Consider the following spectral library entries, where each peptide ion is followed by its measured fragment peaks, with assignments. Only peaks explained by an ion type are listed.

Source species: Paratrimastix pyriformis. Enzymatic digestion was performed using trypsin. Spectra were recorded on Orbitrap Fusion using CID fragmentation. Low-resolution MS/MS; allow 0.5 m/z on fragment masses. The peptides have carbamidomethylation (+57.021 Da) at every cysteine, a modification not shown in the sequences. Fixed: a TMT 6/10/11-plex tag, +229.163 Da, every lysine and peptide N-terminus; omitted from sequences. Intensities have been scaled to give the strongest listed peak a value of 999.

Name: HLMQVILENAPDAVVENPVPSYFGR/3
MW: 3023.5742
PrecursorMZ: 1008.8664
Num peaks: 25
654.5 89 b9^2
726.3 529 y6
727.3 238 y6 isotope
824.3 125 y15^2
831.5 99 b13^2
859.5 26 y16^2
881.2 328 b14^2
922.4 282 y8
930.5 132 b15^2
995.2 190 b16^2
1036.5 129 y9
1052.4 506 b17^2
1143.8 31 y21^2
1150.6 999 b19^2
1165.6 146 y10
1166.7 99 y10 isotope
1175.7 40 b8-H2O
1193.8 52 b8
1264.7 127 y11
1265.7 83 y11 isotope
1363.8 28 y12
1378.9 158 b10
1380.0 103 b10 isotope
1646.9 95 y15
1647.9 74 y15 isotope
Est. probability: 0.99

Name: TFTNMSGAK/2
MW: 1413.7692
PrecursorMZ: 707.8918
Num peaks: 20
331.3 174 b1
376.3 184 y1
450.2 79 a2
478.2 130 b2
504.4 214 y3
561.2 62 b3-H2O
579.2 194 b3
591.3 346 y4
693.3 232 b4
699.1 999 p-H2O^2
722.4 192 y5
819.3 58 y6-NH3
824.4 282 b5
836.4 252 y6
911.4 207 b6
937.5 432 y7
968.5 113 b7
1039.6 145 b8
1040.5 83 b8 isotope
1084.5 411 y8
Est. probability: 0.99

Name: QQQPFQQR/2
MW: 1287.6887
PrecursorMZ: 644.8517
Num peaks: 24
286.2 51 y2-NH3
330.3 98 a1
358.3 266 b1
414.3 30 y3-NH3
431.4 65 y3
458.4 59 a2
486.2 270 b2
561.2 21 y4-NH3
586.3 151 a3
596.4 37 b3-H2O
614.3 948 b3
615.5 84 b3 isotope
636.1 999 p-H2O^2
658.4 95 y5-NH3
675.4 602 y5
786.4 72 y6-NH3
803.4 220 y6
841.5 28 b5-NH3
858.5 279 b5
914.5 92 y7-NH3
931.6 409 y7
986.6 244 b6
1114.6 192 b7
1115.4 50 b7 isotope
Est. probability: 0.99